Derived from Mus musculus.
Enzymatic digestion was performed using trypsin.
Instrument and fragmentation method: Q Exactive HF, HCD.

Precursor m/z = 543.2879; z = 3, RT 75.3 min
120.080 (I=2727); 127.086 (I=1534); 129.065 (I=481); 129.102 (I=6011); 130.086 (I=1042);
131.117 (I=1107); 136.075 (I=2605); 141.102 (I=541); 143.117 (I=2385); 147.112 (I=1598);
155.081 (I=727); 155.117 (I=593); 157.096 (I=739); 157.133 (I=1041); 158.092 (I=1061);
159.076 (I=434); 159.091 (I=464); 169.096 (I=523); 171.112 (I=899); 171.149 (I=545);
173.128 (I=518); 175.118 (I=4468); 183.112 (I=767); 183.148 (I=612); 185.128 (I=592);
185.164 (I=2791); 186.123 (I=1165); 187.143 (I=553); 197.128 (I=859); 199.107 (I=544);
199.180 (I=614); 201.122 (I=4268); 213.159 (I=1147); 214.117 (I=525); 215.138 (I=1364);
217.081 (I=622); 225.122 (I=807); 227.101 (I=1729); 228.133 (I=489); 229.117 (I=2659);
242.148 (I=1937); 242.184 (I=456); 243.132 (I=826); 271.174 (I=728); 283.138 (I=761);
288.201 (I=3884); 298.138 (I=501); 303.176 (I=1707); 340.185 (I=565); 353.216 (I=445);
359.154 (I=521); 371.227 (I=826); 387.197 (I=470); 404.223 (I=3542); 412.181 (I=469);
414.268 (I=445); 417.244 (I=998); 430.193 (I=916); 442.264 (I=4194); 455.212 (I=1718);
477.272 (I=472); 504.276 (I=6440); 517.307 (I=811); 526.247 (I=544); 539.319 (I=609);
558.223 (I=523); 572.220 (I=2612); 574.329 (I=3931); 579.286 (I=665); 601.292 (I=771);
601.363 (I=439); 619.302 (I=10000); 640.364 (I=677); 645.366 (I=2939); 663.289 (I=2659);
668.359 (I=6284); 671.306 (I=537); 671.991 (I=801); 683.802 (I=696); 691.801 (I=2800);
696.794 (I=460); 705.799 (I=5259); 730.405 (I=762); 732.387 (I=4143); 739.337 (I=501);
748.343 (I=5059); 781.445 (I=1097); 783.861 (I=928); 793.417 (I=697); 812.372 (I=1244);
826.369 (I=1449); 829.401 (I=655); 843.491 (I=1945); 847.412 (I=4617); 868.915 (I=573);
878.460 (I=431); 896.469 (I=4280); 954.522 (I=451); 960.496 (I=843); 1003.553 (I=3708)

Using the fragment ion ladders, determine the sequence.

The 3+ precursor at m/z 543.2879 corresponds to a neutral mass of 1626.842 Da.

y ladder, starting at 19.018 for water plus a proton, read from the C-terminus:
y1 175.118: +156.100 = R
y2 288.201: +113.083 = L/I
y3 417.244: +129.043 = E
y4 504.276: +87.032 = S
y5 619.302: +115.026 = D
y6 732.387: +113.085 = L/I
y7 847.412: +115.025 = D
y8 960.496: +113.084 = L/I
From the final y ion to the whole peptide (MH+): 667.35 = an unassigned stretch

The b series goes from the N-terminus, and its starting value is a proton (1.007):
b2 242.184: +241.177 = a gap that could be K + L/I
b3 371.227: +129.043 = E
b4 442.264: +71.037 = A
b5 539.319: +97.055 = P
b6 668.359: +129.040 = E
b7 781.445: +113.086 = L/I
b8 896.469: +115.024 = D

What the steps support is {241.177}EAPELDLDSELR; they leave the rest open. Any L could be I.

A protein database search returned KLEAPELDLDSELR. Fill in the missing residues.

241.177: KL, 241.179 by calculation
Calculated mass 1626.846 Da; observed 1626.842 Da.

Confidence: 0.99
Identified fragments: y(5) = 619.302, y(4) = 504.276, b(6) = 668.359, y(7) = 847.412, y(1) = 175.118, b(8) = 896.469, b(4) = 442.264, y(6) = 732.387, y(2) = 288.201, PELD internal = 455.212, b(7) = 781.445, y(1)-NH3 = 158.092, y(3) = 417.244, y(8) = 960.496, b(3) = 371.227, y(5)-H2O = 601.292, y(2)-NH3 = 271.174, a(6) = 640.364, y(7)-H2O = 829.401, b(5) = 539.319, PEL internal = 340.185, EAP internal = 298.138, b(2) = 242.184, a(4) = 414.268, b(3)-H2O = 353.216, b(8)-H2O = 878.460